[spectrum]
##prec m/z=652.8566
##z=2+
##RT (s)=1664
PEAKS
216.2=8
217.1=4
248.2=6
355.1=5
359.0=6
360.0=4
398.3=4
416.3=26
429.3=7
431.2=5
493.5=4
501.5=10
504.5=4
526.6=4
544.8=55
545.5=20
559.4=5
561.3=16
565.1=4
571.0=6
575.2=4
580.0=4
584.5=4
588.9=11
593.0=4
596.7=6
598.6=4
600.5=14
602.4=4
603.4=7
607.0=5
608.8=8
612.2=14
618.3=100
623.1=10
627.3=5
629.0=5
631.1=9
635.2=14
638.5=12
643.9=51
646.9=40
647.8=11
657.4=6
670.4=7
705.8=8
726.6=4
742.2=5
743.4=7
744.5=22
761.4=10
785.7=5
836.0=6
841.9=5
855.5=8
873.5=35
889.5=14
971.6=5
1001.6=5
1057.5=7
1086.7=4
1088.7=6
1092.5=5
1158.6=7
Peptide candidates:
1. TDSKESLKPATK [near certain]
PTMs: none
Monoisotopic mass: 1303.6983 Da
Explained intensity: 42%
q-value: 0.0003
Protein: Microtubule-associated protein 1B (MAP1B, A0A6J0TBL4)
Protein's organism: Pogona vitticeps
Measured neutral mass: 1303.699 Da
Explained peaks: 217.1 -> b2, 248.2 -> y2, 398.3 -> y4-H2O, 416.3 -> y4, 501.5 -> y9 2+, 544.8 -> y10 2+, 561.3 -> b5, 602.4 -> y11 2+, 643.9 -> p-H2O 2+, 657.4 -> y6, 726.6 -> y7-H2O, 743.4 -> b7-H2O, 744.5 -> y7, 761.4 -> b7, 855.5 -> y8-H2O, 873.5 -> y8, 889.5 -> b8, 1001.6 -> y9, 1057.5 -> b10, 1088.7 -> y10, 1158.6 -> b11

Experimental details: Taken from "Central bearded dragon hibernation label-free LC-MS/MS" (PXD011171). The sample comes from Pogona vitticeps. The study profiles transcriptome and proteome changes across the hibernation season in a reptile, the central bearded dragon. Brain, heart and skeletal muscle were taken from three male animals per time point; proteomics compared late hibernation with 2 months post-arousal using label-free quantification. The protease used was trypsin. The data come from Orbitrap Fusion Lumos. Fragments were measured at unit resolution, so match them within 0.5 m/z.